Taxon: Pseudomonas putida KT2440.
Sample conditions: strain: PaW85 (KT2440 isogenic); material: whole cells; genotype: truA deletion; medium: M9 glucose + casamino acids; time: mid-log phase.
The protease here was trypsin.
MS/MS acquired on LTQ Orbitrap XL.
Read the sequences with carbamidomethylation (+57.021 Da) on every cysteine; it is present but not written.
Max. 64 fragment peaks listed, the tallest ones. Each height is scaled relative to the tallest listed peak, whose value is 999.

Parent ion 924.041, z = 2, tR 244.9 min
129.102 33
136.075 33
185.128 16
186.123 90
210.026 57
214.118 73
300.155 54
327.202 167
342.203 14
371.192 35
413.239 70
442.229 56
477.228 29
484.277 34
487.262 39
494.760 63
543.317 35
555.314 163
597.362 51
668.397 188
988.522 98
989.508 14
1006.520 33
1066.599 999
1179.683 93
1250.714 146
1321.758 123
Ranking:
* LLDALAAIPQALGISPQR	fairly confident, 90%
Mods: none; Chemical formula: C83H143N23O24; Taxon: Pseudomonas putida; Observed mass: 1846.067 Da; Residues the ladder does not order: L1-D3, P9-I14, S15-R18
Ions assigned: 487.262 (y_4) | 1066.599 (y_10) | 1179.683 (y_11) | 1250.714 (y_12) | 1321.758 (y_13) | 342.203 (b_3) | 413.239 (b_4) | 597.362 (b_6) | 668.397 (b_7) | 185.128 (internal AL) | 300.155 (internal LDA) | 327.202 (internal ALAA) | 371.192 (internal DALA)